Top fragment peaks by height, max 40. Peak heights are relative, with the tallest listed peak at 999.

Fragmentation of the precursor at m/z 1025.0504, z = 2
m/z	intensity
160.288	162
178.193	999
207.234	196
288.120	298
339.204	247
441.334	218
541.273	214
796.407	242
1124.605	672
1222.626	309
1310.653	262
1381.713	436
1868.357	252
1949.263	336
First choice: LVDLNLAGEPTEGAPVAVQR (confidence 60%)
Ion assignments:
* 288.120 = int TEG
* 339.204 = int APVA
* 796.407 = y16-NH3++
* 1124.605 = y11
* 1310.653 = y13
* 1381.713 = y14

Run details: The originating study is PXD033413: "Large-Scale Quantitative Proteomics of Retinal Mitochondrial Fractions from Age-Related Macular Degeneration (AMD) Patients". The sample analysed here came from Homo sapiens. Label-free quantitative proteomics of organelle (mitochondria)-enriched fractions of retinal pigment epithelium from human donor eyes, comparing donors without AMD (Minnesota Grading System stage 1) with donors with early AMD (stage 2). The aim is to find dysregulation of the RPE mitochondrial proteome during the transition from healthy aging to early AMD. The sample: material: retinal pigment epithelium, organelle-enriched fraction; clinical group: no AMD (Minnesota Grading System stage 1). The proteins underwent trypsin digestion. The instrument was Orbitrap Fusion Lumos.